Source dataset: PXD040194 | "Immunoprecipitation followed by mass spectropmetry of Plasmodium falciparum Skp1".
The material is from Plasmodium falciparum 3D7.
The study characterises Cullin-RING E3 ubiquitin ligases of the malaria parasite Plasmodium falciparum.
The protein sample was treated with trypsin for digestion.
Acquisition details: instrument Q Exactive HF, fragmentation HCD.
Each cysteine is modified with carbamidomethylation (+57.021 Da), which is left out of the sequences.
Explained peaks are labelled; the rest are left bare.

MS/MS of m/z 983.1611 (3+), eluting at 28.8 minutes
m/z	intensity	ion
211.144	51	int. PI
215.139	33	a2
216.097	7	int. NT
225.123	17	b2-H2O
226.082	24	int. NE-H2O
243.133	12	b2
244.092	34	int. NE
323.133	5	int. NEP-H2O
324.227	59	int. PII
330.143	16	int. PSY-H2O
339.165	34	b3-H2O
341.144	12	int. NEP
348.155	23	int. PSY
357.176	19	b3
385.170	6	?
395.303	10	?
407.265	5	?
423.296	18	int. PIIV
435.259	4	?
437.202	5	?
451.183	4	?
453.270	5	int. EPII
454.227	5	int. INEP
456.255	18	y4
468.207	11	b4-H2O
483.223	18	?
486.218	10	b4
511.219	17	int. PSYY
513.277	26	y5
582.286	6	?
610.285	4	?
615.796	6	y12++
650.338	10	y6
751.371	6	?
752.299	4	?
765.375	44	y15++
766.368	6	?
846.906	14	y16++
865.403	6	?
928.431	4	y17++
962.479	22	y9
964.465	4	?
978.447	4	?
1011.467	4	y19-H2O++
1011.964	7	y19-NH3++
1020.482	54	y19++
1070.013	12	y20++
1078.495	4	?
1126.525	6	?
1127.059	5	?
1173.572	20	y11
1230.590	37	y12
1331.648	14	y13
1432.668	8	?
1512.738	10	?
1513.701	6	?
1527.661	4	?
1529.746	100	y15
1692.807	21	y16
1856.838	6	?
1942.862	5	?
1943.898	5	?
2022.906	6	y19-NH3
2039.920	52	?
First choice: EINEPIIVPSYYPTTGPNPNTHGPPSR
Confidence in the match: 0.99
Mods: none | Precursor error: +3.5 ppm | Share of listed intensity explained: 80% | Backbone bonds with an ion: 15 of 26 | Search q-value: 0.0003 | Observed mass: 2946.461 Da | Order not fixed by the main ion series: E1-I2, P5-I7, P9-S10, P13-T14, P17-N18, P19-T21, P24-R27